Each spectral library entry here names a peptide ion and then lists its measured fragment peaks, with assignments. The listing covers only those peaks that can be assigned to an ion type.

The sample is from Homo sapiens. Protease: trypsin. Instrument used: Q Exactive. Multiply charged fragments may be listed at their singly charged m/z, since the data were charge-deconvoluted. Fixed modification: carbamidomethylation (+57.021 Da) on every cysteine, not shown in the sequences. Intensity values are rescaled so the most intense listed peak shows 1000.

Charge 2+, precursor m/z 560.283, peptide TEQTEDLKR
203.103,800 "a2";
213.086,46 "b2-H2O";
231.098,446 "b2";
286.190,42 "y2-NH3";
303.214,223 "y2";
416.296,393 "y3";
436.234,121 "y7-H2O²⁺";
436.734,245 "y7-NH3²⁺";
531.328,301 "y4";
660.367,452 "y5";
761.413,1000 "y6";
871.460,199 "y7-H2O";
872.447,363 "y7-NH3";
889.477,717 "y7"
Estimated confidence: 99%

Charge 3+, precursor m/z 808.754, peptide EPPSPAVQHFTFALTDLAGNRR
185.091,107 "internal-PS";
185.129,23 "internal-AL";
199.108,190 "a2";
209.093,256 "b2-H2O";
256.129,35 "internal-SPA";
268.165,92 "internal-PAV";
282.144,23 "internal-PPS";
285.136,39 "internal-HF";
306.144,57 "b3-H2O";
324.150,23 "b3";
353.182,69 "internal-PSPA";
396.223,27 "internal-PAVQ";
490.233,36 "b5-H2O";
533.282,61 "internal-PAVQH";
556.293,25 "y5-NH3";
667.859,48 "y12²⁺";
669.382,95 "y6-NH3";
686.409,439 "y6";
784.411,35 "y7-NH3";
885.453,44 "y8-NH3";
998.536,28 "y9-NH3";
1069.577,74 "y10-NH3";
1317.691,64 "y12-NH3";
1481.788,256 "y13";
1600.835,92 "y14-H2O";
1618.851,415 "y14";
1729.889,274 "y15-NH3";
1746.899,312 "y15";
1845.984,271 "y16";
1917.016,138 "y17";
1997.042,133 "y18-NH3";
2014.060,1000 "y18";
2101.094,206 "y19";
2181.135,168 "y20-NH3";
2198.151,864 "y20";
2295.198,57 "y21"
Estimated confidence: 99%